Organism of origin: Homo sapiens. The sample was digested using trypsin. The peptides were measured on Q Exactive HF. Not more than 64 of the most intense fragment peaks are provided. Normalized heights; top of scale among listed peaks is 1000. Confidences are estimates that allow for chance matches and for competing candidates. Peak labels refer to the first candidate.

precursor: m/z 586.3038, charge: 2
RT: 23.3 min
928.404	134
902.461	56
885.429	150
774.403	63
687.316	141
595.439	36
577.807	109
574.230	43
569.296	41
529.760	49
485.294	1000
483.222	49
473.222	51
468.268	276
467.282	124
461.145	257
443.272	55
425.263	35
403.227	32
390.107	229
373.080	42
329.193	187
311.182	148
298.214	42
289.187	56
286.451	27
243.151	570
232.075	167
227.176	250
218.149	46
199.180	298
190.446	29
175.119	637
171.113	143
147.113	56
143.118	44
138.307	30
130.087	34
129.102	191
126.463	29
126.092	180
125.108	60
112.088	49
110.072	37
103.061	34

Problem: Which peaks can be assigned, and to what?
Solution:
175.119  y1
485.294  y4
473.222  y8 2+
529.760  y9 2+
227.176  b2
298.214  b3
687.316  b6
467.282  y4-H2O
468.268  y4-NH3
928.404  y8-NH3
199.180  a2
232.075  internal AC[Carbamidomethyl]
311.182  internal PGR
390.107  internal C[Carbamidomethyl]ND
461.145  internal AC[Carbamidomethyl]ND
112.088  Imm-R-NH3

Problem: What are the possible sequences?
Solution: ILAC[Carbamidomethyl]NDPGRR 98%